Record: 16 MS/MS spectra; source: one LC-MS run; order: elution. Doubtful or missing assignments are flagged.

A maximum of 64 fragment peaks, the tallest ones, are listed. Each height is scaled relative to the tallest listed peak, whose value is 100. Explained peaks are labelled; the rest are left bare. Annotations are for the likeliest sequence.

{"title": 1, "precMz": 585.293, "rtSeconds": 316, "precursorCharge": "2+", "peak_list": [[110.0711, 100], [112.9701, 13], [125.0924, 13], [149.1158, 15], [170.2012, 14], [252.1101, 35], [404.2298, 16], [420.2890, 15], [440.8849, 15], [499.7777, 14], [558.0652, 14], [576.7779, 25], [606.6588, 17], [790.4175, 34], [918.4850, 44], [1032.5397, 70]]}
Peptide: none found

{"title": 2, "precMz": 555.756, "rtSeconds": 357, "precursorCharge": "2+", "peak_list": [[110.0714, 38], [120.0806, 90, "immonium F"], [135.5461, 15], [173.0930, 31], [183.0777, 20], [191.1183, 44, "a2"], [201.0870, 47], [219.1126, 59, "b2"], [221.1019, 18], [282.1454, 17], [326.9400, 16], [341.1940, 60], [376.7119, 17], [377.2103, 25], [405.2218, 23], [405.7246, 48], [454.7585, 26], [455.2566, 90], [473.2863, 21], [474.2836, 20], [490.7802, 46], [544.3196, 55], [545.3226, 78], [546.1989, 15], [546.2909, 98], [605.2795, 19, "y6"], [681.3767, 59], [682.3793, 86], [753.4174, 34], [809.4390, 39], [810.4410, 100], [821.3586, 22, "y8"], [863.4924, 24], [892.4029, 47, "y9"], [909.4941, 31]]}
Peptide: FAADTGDTQGK
Confidence: likely
Could also be: nothing close

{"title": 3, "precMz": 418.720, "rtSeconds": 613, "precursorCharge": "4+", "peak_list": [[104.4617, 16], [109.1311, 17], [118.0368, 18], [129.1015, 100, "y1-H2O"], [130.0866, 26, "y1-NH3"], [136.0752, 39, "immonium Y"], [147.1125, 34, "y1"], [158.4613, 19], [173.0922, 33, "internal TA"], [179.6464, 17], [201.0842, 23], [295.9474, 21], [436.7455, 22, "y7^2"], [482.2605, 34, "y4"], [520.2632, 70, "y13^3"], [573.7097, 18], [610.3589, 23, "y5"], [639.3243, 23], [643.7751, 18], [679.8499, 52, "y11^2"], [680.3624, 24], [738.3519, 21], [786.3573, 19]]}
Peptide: IAENKEDVYKYTAK
Confidence: very likely
Could also be: nothing close

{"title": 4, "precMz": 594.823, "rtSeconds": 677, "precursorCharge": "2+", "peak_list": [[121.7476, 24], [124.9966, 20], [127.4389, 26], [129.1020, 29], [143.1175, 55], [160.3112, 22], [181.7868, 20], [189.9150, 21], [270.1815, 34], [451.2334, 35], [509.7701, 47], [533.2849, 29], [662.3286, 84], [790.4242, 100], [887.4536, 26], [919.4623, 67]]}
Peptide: unknown

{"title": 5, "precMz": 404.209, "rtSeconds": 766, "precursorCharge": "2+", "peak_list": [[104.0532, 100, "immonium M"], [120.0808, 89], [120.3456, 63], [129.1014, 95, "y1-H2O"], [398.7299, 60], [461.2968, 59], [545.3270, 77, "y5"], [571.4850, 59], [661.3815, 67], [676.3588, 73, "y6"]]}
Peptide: MMGEIVK
Confidence: likely
Could also be: nothing close

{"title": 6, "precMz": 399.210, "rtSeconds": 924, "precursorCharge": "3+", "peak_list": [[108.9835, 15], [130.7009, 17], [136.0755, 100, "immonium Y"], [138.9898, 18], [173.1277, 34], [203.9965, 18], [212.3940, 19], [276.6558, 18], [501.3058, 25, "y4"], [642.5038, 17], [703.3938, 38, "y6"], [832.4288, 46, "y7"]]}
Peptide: YSIEAMTRPK
Confidence: very likely
Could also be: nothing close

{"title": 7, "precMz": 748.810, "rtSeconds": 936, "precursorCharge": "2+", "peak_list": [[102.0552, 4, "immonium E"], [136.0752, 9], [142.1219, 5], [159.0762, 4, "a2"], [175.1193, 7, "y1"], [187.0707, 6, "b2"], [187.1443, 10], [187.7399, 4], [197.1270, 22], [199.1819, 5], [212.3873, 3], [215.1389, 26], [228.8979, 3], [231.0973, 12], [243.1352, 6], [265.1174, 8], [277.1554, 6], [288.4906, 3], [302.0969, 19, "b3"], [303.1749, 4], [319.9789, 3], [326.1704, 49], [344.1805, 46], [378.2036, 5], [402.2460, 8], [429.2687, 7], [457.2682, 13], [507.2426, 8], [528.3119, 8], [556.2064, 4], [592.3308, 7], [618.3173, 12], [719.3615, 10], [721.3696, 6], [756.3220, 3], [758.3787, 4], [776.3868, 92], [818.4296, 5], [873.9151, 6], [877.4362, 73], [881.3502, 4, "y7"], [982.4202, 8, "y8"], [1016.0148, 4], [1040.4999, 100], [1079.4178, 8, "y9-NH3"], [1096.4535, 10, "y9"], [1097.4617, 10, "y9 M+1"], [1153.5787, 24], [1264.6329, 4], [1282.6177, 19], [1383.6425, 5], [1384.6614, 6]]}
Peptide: DADVNTEEDDAFR
Confidence: likely
Could also be: nothing close

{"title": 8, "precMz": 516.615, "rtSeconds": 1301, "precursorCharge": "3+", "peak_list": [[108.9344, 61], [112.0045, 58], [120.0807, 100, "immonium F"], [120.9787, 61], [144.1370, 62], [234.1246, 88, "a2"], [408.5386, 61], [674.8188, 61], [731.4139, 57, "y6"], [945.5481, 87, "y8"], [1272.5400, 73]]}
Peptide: NFNVQTLNNISKR
Confidence: toss-up
Could also be: nothing close

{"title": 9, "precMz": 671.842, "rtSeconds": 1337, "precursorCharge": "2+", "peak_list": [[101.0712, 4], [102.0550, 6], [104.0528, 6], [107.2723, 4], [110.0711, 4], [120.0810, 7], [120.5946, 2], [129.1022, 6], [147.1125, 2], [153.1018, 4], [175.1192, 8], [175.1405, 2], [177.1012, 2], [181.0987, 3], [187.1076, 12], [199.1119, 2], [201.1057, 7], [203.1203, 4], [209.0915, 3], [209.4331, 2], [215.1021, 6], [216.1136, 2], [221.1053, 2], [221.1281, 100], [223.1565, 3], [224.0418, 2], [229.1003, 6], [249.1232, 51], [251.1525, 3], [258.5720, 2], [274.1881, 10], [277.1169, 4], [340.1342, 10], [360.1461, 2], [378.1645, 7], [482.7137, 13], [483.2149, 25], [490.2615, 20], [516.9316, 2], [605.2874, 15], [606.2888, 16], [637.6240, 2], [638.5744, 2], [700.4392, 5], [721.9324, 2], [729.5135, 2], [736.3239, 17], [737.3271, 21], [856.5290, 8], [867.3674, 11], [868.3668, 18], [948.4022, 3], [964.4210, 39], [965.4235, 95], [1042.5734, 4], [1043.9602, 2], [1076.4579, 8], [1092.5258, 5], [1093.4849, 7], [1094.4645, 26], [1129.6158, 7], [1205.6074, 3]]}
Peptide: unidentified
A peptide near this m/z would explain some peaks: TFEPMMDSEVR (2+, m/z 671.29): 175.1192 (y1), 249.1232 (b2), 274.1881 (y2), 378.1645 (b3), 490.2615 (y4), 605.2874 (y5), 867.3674 (y7), 964.4210 (y8)

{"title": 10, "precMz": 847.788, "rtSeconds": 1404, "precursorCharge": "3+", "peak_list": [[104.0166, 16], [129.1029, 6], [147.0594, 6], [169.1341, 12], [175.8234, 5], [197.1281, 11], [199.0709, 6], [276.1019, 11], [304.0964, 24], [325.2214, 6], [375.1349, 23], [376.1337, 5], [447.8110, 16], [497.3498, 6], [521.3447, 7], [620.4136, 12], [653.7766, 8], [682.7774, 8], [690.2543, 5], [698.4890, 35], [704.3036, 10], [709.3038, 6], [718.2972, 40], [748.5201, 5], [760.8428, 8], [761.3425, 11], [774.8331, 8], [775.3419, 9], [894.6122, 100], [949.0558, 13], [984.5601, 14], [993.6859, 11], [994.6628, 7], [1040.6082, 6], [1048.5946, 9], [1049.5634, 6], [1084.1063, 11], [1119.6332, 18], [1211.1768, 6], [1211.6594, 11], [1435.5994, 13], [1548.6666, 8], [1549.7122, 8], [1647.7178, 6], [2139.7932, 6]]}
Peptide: no confident match

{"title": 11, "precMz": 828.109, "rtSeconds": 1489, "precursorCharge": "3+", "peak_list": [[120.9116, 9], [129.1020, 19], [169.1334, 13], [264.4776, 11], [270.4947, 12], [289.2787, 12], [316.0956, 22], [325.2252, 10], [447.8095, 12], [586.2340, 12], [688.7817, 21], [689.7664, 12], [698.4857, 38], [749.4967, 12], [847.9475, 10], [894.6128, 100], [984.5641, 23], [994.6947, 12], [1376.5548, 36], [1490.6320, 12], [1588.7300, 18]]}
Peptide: no reliable match

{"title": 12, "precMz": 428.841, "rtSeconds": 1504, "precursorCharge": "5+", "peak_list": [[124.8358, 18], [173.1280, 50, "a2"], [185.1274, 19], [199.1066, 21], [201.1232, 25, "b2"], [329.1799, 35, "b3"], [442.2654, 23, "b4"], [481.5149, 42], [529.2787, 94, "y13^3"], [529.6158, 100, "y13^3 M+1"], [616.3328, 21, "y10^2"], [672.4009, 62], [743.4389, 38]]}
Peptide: SLQILPEKYHGLKDTELR
Confidence: very likely
Could also be: nothing close

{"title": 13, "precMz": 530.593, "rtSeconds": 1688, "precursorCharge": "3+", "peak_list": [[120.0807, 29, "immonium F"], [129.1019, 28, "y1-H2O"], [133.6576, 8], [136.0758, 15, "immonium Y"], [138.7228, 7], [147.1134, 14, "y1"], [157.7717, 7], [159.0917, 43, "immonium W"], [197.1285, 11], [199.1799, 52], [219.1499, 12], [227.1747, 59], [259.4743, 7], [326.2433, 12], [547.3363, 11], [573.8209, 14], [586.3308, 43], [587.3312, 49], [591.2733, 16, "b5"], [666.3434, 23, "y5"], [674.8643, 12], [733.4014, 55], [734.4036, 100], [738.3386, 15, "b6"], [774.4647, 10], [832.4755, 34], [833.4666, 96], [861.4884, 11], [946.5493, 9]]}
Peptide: KSYPDFWEDFKK
Confidence: likely
Could also be: nothing close

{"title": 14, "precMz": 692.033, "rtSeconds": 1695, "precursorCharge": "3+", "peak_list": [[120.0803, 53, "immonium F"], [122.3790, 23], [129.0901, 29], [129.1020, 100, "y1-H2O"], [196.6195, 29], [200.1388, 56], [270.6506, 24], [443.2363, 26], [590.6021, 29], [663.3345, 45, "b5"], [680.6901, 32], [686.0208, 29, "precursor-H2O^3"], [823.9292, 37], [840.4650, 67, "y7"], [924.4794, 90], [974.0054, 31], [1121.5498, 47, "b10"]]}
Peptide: KYIEEVGTSNIFFKVDGK
Confidence: toss-up
Could also be: nothing close

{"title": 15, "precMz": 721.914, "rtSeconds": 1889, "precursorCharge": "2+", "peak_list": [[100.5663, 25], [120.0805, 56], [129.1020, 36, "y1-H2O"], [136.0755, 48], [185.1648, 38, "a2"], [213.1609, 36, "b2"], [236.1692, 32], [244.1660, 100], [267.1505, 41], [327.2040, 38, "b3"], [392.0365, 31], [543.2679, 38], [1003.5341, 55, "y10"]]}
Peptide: IVNISSVNALIGDK
Confidence: toss-up
Could also be: nothing close

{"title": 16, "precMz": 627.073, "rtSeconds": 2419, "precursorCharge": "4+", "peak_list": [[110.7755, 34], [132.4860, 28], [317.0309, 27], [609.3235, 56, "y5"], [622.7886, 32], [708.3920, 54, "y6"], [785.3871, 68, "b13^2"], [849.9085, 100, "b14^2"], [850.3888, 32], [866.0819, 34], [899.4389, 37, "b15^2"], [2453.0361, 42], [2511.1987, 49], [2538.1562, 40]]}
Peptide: DRDTMEQVRLPIDEVVGYIEK
Confidence: toss-up
Could also be: nothing close

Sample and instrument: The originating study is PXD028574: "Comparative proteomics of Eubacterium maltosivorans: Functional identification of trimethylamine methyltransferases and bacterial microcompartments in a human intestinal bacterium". Sample species: Eubacterium maltosivorans. Cell pellets were sonicated, reduced (DTT), denatured (urea), alkylated (acrylamide), cleaned up by PAC on speedbeads, trypsin-digested overnight; peptides analysed by nanoLC-MS/MS on an Orbitrap Exploris 480. Recorded for this sample: material: cells; medium: basal medium with 2.5 g/L peptone and 2.5 g/L yeast extract; time: late exponential phase. enzyme=trypsin. Spectra were recorded on Orbitrap Exploris 480 using HCD fragmentation.